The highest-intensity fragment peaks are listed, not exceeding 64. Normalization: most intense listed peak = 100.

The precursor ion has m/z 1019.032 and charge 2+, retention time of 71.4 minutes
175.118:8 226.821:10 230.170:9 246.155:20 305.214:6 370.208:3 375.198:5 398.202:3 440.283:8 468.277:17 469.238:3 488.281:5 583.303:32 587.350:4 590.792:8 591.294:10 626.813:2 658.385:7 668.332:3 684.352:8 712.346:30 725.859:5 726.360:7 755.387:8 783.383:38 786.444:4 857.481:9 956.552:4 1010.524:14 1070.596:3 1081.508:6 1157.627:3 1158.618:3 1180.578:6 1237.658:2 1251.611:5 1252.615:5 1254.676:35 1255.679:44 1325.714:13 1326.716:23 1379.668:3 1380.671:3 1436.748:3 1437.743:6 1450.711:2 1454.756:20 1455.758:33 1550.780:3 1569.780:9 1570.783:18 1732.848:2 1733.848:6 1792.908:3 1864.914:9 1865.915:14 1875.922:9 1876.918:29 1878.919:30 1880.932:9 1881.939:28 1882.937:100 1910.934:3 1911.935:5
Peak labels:
- y12+i, 1255.679
- b4, 783.383
- y12, 1254.676
- y14+i, 1455.758
- b2, 583.303
- b3, 712.346
- y14, 1454.756
- y2, 246.155
- b1, 468.277
- p-NH3^2, 1010.524
- y13, 1325.714
- y15, 1569.780
- y8, 857.481
- a1, 440.283
- a4, 755.387
- a3, 684.352
- y1, 175.118
- y6, 658.385
- cleaved tag, 305.214
- b7, 1081.508
- b8, 1180.578
- b9+i, 1252.615
- b9, 1251.611
- y4, 488.281
- y3, 375.198
- y7, 786.444
- y5, 587.350
- y9, 956.552
- y10, 1070.596
- y11, 1157.627
- int(PSNV), 398.202
- y14-H2O, 1436.748
- b10+i, 1380.671
- int(VAQA), 370.208
- int(PSNVA), 469.238
- b10, 1379.668
- y12-NH3, 1237.658
- b11, 1450.711
ID: [TMTpro]-YDEAPSNVAQAVIEAR
Probability: 0.99
Molecular formula: C82[13C]7H142N22[15N]2O30 | Monoisotopic mass: 2036.0499 Da | Backbone bonds with an ion: 15 of 15 | Measured neutral mass: 2036.049 Da | Stretches of unproven order: none

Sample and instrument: The proteins underwent trypsin digestion. For these measurements the instrument was Orbitrap Fusion Lumos.